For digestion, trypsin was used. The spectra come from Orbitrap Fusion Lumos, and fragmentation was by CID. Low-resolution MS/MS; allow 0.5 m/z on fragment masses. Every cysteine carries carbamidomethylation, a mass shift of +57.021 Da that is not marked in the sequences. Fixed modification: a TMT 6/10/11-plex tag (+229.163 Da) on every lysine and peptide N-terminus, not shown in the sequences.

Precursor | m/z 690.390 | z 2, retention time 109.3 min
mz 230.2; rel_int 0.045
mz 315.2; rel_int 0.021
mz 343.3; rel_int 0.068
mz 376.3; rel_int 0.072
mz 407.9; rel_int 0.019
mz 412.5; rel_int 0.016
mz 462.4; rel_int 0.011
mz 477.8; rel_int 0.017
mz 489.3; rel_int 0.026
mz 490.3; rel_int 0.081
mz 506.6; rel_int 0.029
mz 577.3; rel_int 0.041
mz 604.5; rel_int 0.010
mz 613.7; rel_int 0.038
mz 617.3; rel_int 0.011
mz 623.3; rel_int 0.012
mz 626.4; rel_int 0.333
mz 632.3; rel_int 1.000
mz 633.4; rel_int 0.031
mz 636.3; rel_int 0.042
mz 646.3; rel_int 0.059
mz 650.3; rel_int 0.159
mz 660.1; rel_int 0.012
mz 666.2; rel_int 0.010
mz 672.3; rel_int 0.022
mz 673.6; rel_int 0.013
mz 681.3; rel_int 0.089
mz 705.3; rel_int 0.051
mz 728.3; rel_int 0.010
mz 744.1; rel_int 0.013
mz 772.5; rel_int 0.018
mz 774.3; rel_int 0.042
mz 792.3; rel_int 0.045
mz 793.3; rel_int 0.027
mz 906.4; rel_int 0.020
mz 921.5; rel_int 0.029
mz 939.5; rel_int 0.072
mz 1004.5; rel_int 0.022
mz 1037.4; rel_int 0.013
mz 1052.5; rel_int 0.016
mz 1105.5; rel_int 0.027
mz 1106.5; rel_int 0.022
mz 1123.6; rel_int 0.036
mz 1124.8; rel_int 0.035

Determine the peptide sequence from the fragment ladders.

With m/z 690.390 and charge 2+, the precursor has a neutral mass of 1378.765 Da.

y series | from C-terminus | start H2O + H+ (19.018):
y1 376.3: +357.3 = K(+229.16)
y2 489.3: +113.0 = L/I
y3 636.3: +147.0 = F
Delta (MH+ - last y): 743.5 = a gap that this step does not resolve

Starting from a proton (1.007), the b series reads from the N-terminus:
b1 343.3: +342.3 = L/I with the terminal +229.16
b2 490.3: +147.0 = F
b3 577.3: +87.0 = S
b? 1004.5: +427.2 = a gap that this step does not resolve
Remaining mass between the last b ion and MH+ - H2O: 357.3 = K(+229.16)

The complement of y 636.3 lies 167.2 from b 577.3: a gap that this step does not resolve

Reading, N- to C-terminus: LFS[gap 167.2]FLK (unresolved stretches are given as masses). Any L could be I.

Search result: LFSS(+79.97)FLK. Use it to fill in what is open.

167.2: S(+79.97), 166.998 by calculation
The peptide's calculated mass is 1378.767 Da.

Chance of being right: 98%
Explained peaks:
a1: 315.2
b1: 343.3
y1: 376.3
y2: 489.3
b2: 490.3
b3: 577.3
y3: 636.3
b4-H3PO4: 646.3
prec-H2O²⁺: 681.3
y4-H3PO4: 705.3
y5-H3PO4: 792.3
b6-H3PO4: 906.4
y6-H3PO4: 939.5
b6: 1004.5